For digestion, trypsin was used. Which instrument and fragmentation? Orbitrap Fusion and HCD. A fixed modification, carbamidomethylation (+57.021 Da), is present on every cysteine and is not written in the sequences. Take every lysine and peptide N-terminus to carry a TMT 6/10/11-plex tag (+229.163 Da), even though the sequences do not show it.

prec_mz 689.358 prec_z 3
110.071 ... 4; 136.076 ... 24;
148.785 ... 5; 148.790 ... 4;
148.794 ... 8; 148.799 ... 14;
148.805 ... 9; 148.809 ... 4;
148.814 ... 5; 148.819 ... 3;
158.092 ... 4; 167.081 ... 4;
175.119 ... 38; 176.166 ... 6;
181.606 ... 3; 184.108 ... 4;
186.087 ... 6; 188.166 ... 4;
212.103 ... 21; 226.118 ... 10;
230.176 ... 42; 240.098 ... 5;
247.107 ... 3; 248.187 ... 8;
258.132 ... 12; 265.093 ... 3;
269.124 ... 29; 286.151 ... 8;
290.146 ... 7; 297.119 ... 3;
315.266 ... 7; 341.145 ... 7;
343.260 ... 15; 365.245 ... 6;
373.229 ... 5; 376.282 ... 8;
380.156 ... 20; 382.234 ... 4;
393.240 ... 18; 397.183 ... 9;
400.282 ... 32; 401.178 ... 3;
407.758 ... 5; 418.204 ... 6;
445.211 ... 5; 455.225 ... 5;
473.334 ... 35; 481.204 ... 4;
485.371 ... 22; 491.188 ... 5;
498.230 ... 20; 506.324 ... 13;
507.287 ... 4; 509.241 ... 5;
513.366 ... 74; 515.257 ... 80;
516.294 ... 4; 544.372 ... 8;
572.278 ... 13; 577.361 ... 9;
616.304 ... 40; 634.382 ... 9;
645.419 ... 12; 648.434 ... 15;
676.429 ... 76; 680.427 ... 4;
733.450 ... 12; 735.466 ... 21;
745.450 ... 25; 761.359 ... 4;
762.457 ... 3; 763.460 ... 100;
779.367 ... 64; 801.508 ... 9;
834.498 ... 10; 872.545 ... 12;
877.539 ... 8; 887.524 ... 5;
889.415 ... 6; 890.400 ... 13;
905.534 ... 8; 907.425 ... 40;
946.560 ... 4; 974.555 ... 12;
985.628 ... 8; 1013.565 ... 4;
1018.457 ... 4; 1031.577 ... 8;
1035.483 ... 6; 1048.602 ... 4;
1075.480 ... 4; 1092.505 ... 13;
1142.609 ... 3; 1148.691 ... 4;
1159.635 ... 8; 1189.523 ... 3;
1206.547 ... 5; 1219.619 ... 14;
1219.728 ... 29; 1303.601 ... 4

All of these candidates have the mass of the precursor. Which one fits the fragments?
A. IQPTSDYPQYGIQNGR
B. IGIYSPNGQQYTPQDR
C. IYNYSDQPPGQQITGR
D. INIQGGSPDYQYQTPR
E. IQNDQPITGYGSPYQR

B

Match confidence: almost certain
Peak labels:
763.460,b5
515.257,y4
676.429,b4
779.367,y6
616.304,y5
907.425,y7
175.119,y1
269.124,internal PNG
745.450,b5-H2O
136.076,Y immonium
212.103,internal PN
498.230,y4-NH3
1092.505,y9
890.400,y7-NH3
258.132,y4(2+)
974.555,b7
226.118,internal PQ
397.183,internal PNGQ
1031.577,b8
1159.635,b9
290.146,y2
341.145,internal PQD
889.415,y7-H2O
1035.483,y8
186.087,internal GQ
418.204,y3
1206.547,y10
445.211,y7-H2O(2+)
509.241,y8-H2O(2+)
761.359,y6-H2O
1013.565,b8-H2O
1018.457,y8-NH3
158.092,y1-NH3
1075.480,y9-NH3
1303.601,y11
184.108,internal PN-CO
946.560,a7
1189.523,y10-NH3
401.178,y3-NH3
1142.609,b9-NH3